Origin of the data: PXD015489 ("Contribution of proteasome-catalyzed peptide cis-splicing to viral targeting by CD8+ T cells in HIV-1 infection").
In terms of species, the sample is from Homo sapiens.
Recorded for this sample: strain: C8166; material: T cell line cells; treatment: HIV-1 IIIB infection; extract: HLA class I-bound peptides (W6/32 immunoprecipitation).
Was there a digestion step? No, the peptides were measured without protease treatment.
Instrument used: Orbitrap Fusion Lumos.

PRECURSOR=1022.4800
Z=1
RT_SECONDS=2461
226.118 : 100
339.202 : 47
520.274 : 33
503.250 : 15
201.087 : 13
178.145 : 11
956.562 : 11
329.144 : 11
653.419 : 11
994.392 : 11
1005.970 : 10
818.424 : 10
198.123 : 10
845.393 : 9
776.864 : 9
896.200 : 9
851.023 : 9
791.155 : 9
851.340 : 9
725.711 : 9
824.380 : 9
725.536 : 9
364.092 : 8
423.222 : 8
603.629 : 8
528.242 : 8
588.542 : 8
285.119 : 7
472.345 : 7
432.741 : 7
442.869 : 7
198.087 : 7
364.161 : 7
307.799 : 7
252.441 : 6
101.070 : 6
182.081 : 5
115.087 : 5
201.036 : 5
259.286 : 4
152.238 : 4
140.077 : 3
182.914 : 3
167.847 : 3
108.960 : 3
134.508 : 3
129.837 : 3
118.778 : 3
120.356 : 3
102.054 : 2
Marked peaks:
| m/z | ion |
|---|---|
| 101.07 | imm Q |
| 102.05 | imm E |
| 182.08 | y1 |
| 201.09 | b2 |
| 329.14 | b3 |
| 423.22 | y3 |
| 503.25 | y4-NH3 |
| 520.27 | y4 |
| 824.38 | b8-NH3 |
Likeliest peptide: AEQSSPQLY (prob. 0.99)
Chemical formula: C44H67N11O17 | Theoretical neutral mass: 1021.4716 Da | Share of listed intensity explained: 19% | Backbone bonds with an ion: 5 of 8 | Protein: Proline-rich protein 12 (PRR12, Q9ULL5) | Location: 258-266 | Organism: Homo sapiens | Precursor neutral mass: 1021.473 Da | Residues whose order the peaks leave open: A1-E2, Q7-L8